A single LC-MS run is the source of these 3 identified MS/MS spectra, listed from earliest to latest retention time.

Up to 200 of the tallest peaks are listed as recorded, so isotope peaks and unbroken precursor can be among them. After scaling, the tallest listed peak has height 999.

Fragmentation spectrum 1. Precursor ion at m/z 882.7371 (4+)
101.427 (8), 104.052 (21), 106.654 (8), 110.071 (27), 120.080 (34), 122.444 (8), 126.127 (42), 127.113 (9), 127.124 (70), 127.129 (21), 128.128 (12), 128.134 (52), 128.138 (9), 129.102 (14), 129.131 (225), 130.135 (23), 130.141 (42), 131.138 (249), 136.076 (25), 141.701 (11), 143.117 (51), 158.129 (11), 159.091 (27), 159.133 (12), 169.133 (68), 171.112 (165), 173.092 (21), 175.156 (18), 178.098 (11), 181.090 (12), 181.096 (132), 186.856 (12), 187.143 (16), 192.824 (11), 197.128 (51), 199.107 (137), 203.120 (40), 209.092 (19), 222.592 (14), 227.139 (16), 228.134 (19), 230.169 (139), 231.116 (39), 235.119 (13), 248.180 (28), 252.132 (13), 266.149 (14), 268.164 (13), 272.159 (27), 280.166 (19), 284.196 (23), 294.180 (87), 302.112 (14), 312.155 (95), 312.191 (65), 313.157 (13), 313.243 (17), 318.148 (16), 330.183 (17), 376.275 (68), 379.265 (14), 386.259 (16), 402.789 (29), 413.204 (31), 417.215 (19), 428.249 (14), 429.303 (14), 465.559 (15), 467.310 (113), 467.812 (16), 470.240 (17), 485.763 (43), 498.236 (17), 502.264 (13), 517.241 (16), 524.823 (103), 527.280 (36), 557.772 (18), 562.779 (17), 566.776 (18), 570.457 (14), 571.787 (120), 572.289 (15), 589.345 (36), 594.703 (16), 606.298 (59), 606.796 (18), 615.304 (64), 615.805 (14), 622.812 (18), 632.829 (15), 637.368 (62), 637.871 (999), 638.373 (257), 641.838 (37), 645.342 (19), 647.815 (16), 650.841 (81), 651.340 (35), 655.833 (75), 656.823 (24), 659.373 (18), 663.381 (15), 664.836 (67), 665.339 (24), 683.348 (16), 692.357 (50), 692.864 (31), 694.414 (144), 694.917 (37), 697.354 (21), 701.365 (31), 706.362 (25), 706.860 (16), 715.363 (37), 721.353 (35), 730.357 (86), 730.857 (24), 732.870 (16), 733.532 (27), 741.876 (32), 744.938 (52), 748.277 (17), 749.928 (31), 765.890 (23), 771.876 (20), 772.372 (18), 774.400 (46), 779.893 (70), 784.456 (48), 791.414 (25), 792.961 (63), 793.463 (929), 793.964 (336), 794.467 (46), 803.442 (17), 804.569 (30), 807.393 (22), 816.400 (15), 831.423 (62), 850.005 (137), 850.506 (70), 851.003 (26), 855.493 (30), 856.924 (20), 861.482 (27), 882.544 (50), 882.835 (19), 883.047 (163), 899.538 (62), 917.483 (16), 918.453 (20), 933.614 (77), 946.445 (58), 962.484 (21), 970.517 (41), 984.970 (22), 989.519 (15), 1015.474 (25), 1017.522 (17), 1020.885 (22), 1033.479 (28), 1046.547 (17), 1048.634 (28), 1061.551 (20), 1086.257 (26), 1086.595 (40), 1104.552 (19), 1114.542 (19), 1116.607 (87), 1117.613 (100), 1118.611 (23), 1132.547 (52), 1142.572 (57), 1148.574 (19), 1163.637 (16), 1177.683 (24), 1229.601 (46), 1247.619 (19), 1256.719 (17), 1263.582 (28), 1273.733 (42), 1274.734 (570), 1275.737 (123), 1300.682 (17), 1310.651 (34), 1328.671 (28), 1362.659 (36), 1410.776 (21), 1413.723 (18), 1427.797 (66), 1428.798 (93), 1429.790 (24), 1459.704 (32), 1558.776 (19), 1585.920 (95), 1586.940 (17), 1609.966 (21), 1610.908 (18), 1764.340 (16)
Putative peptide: VATPVDWK[TMT6plex]DGDSVMVLPTIPEDEAK[TMT6plex]K[TMT6plex], 99%
Backbone bonds with an ion: 16 of 25; From protein: Peroxiredoxin-6 (PRDX6, A0ABI7WE97); Taxon: Felis catus
Fragment annotation: M immonium 104.052 | tag reporter 126.127 | tag reporter 127.124 | tag reporter 127.129 | tag reporter 128.128 | tag reporter 128.134 | tag reporter 128.138 | tag reporter 129.131 | tag reporter 130.135 | tag reporter 130.141 | tag reporter 131.138 | a(2) 143.117 | W immonium 159.091 | int PV-CO 169.133 | b(2) 171.112 | int AT 173.092 | int TP-H2O 181.096 | int PV 197.128 | int TP 199.107 | int VM-CO 203.120 | cleaved tag 230.169 | int VM 231.116 | b(3) 272.159 | int LPT-H2O 294.180 | int DW 302.112 | int PVD 312.155 | int LPT 312.191 | int PVD iso1 313.157 | int SVM 318.148 | int VMV 330.183 | y(1) 376.275 | y(3)(2+) 402.789 | int TPVD 413.204 | int SVMV 417.215 | int AK[TMT6plex] 429.303 | y(4)(2+) 467.310 | y(4)(2+) iso1 467.812 | int PVDW 498.236 | y(5)(2+) 524.823 | y(6)(2+) 589.345 | y(7)(2+) 637.871 | y(7)(2+) iso1 638.373 | int K[TMT6plex]DGD 645.342 | int DWK[TMT6plex] 659.373 | y(8)(2+) 694.414 | y(8)(2+) iso1 694.917 | y(2) 733.532 | b(12)-H2O(2+) 741.876 | y(9)(2+) 744.938 | int DWK[TMT6plex]D 774.400 | y(10)-H2O(2+) 784.456 | b(13)-H2O(2+) 791.414 | y(10)(2+) 793.463 | y(10)(2+) iso1 793.964 | y(10)(2+) iso2 794.467 | y(3) 804.569 | y(11)(2+) 850.005 | y(11)(2+) iso1 850.506 | y(11)(2+) iso2 851.003 | int PVDWK[TMT6plex] 855.493 | b(14)-H2O(2+) 856.924 | y(12)(2+) 899.538 | y(4) 933.614 | int PVDWK[TMT6plex]D 970.517 | y(21)(3+) 1020.885 | y(5) 1048.634 | y(23)(3+) 1086.257 | y(23)(3+) iso1 1086.595 | y(6) 1177.683 | y(7)-H2O 1256.719 | y(7) 1274.734 | y(7) iso1 1275.737 | b(11) 1413.723 | y(10) 1585.920

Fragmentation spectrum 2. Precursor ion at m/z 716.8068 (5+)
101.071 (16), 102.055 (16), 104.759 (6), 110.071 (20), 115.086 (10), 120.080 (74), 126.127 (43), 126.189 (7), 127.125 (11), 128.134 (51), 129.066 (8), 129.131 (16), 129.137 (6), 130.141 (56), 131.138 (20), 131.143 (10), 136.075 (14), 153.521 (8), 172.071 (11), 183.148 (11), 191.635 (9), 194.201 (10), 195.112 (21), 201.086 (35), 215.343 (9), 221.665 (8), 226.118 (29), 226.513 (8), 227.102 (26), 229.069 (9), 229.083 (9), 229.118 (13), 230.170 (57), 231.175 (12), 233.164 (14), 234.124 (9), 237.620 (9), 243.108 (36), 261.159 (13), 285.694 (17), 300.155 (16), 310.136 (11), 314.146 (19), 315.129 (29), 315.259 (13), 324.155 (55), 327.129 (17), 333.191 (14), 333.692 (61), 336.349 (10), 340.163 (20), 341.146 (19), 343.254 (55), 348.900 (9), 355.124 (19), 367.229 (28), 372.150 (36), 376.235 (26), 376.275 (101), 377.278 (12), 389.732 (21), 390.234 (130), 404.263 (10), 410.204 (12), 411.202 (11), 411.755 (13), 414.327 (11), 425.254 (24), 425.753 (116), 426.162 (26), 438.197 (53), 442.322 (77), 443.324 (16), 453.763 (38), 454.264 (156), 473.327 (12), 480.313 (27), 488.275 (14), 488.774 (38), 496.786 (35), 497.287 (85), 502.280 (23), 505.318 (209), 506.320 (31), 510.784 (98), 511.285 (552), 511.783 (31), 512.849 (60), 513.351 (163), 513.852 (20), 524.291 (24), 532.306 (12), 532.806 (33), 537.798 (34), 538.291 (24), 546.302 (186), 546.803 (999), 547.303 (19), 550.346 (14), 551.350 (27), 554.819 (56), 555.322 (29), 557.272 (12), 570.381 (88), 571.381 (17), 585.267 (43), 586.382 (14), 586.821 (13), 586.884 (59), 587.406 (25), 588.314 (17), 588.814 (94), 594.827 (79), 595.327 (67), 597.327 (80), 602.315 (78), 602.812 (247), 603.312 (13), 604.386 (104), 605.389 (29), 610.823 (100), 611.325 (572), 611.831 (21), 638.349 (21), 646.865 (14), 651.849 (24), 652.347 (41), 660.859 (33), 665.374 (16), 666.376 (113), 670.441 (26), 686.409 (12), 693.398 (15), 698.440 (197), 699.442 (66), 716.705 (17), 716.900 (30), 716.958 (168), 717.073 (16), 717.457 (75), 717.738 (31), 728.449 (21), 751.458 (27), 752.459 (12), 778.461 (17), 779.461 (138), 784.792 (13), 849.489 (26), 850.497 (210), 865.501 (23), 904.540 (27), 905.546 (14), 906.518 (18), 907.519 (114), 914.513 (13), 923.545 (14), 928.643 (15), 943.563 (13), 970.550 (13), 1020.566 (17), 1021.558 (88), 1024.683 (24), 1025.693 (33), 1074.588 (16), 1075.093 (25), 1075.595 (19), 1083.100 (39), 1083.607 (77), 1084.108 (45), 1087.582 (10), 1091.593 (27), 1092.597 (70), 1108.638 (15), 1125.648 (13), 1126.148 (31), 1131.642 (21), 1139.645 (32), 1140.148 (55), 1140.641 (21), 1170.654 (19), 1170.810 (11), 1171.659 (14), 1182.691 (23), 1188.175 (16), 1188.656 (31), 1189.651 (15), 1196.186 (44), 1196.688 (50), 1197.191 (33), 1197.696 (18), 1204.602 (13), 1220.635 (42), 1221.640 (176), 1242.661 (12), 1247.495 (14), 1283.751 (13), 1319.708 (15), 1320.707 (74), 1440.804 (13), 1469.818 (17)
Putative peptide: [TMT6plex]-LVQQPQNASTFINRPALGILPPENFVEK[TMT6plex] isolated at M+1, 90%
Backbone bonds with an ion: 15 of 27; From protein: 4-aminobutyrate aminotransferase, mitochondrial (ABAT, A0ABI7WPM3); Taxon: Felis catus
Fragment annotation: Q immonium 101.071 | E immonium 102.055 | F immonium 120.080 | tag reporter 126.127 | tag reporter 127.125 | tag reporter 128.134 | tag reporter 129.131 | tag reporter 129.137 | tag reporter 130.141 | tag reporter 131.138 | tag reporter 131.143 | cleaved tag 230.170 | cleaved tag iso1 231.175 | int QNA 314.146 | a(1) 315.259 | int PPE 324.155 | int PQN 340.163 | int PEN 341.146 | b(1) 343.254 | y(4)-H2O(2+) 367.229 | y(4)(2+) 376.235 | y(1) 376.275 | y(1) iso1 377.278 | int PQNA 411.202 | a(2) 414.327 | int PPEN 438.197 | b(2) 442.322 | b(2) iso1 443.324 | y(2) 505.318 | y(2) iso1 506.320 | y(7)(2+) 546.302 | y(7)(2+) iso1 546.803 | y(7)(2+) iso2 547.303 | b(3) 570.381 | b(3) iso1 571.381 | int PPENF 585.267 | y(3)-H2O 586.382 | y(8)(2+) 594.827 | y(8)(2+) iso1 595.327 | y(3) 604.386 | y(3) iso1 605.389 | a(4) 670.441 | b(4) 698.440 | b(4) iso1 699.442 | y(4) 751.458 | y(4) iso1 752.459 | b(5)-NH3 778.461 | b(5)-NH3 iso1 779.461 | y(5) 865.501 | b(6)-NH3 906.518 | b(6)-NH3 iso1 907.519 | b(6) 923.545 | b(7)-NH3 1020.566 | b(18)-NH3(2+) 1074.588 | b(18)-NH3(2+) iso1 1075.093 | b(18)-NH3(2+) iso2 1075.595 | b(18)(2+) 1083.100 | b(18)(2+) iso1 1083.607 | b(18)(2+) iso2 1084.108 | y(7) 1091.593 | y(7) iso1 1092.597 | b(8) 1108.638 | b(19)(2+) 1139.645 | b(19)(2+) iso1 1140.148 | b(19)(2+) iso2 1140.641 | y(8) 1188.656 | y(8) iso1 1189.651 | b(20)(2+) 1196.186 | b(20)(2+) iso1 1196.688 | b(20)(2+) iso2 1197.191 | b(20)(2+) iso3 1197.696

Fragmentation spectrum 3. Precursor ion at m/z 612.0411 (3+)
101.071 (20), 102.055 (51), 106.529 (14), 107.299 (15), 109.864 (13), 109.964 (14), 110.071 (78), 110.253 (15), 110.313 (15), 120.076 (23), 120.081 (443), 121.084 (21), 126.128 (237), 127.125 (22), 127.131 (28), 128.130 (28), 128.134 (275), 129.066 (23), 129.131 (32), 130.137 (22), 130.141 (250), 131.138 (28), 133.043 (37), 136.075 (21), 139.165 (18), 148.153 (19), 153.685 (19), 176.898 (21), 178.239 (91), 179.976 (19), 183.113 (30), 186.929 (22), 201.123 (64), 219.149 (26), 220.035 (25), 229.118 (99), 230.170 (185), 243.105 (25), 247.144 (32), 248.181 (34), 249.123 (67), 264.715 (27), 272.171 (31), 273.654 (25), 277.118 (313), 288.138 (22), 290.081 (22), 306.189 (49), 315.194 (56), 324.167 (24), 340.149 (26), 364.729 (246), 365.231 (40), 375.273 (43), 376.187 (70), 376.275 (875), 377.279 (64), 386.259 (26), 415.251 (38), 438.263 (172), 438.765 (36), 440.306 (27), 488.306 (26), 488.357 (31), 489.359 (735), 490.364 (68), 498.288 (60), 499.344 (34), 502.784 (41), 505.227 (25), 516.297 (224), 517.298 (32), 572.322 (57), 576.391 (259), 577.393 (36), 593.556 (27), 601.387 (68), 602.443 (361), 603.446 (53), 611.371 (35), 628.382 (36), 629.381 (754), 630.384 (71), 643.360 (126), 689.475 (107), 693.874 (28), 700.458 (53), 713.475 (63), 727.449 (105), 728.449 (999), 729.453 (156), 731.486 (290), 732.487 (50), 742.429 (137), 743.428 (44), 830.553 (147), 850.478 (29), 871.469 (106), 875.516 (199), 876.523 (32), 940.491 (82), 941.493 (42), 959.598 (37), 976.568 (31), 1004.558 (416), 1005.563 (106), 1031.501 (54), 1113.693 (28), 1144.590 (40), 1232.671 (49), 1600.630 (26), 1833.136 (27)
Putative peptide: [TMT6plex]-GGATLVFEVELLK[TMT6plex], 99%
Backbone bonds with an ion: 10 of 12; From protein: peptidylprolyl isomerase (FKBP2, A0ABI8ANC4); Taxon: Felis catus
Fragment annotation: int GA-CO 101.071 | E immonium 102.055 | F immonium 120.081 | F immonium iso1 121.084 | tag reporter 126.128 | tag reporter 127.125 | tag reporter 127.131 | tag reporter 128.130 | tag reporter 128.134 | int GA 129.066 | tag reporter 129.131 | tag reporter 130.137 | tag reporter 130.141 | tag reporter 131.138 | int EV-CO 201.123 | int VF-CO 219.149 | int EV 229.118 | cleaved tag 230.170 | int VF 247.144 | int FE-CO 249.123 | int FE 277.118 | int VFE 376.187 | y(1) 376.275 | y(1) iso1 377.279 | b(3) 415.251 | a(4) 488.306 | y(2) 489.359 | y(2) iso1 490.364 | b(4)-H2O 498.288 | int FEVE 505.227 | b(4) 516.297 | b(4) iso1 517.298 | a(5) 601.387 | y(3) 602.443 | y(3) iso1 603.446 | b(5) 629.381 | b(5) iso1 630.384 | a(6) 700.458 | y(4)-H2O 713.475 | b(6) 728.449 | b(6) iso1 729.453 | y(4) 731.486 | y(4) iso1 732.487 | y(5) 830.553 | b(7) 875.516 | b(7) iso1 876.523 | y(6) 959.598 | a(8) 976.568 | b(8) 1004.558 | b(8) iso1 1005.563 | b(10) 1232.671

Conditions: Sampled organism(s): Felis catus. The study profiles metabolic reprogramming in the kidneys of domestic cats with spontaneous chronic kidney disease, comparing healthy controls, early-stage (IRIS 1/2) and late-stage (IRIS 3/4) CKD. Renal cortex and medulla proteomes were measured with TMT 6-plex multiplexing, with pooled reference channels in every set, alongside serum metabolomics and tissue RNA-seq. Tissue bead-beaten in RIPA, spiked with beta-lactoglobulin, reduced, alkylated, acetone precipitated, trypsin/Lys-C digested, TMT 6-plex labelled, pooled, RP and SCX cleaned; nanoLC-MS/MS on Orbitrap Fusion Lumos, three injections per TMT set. Digestion was done with trypsin. Acquisition was done on Orbitrap Fusion Lumos.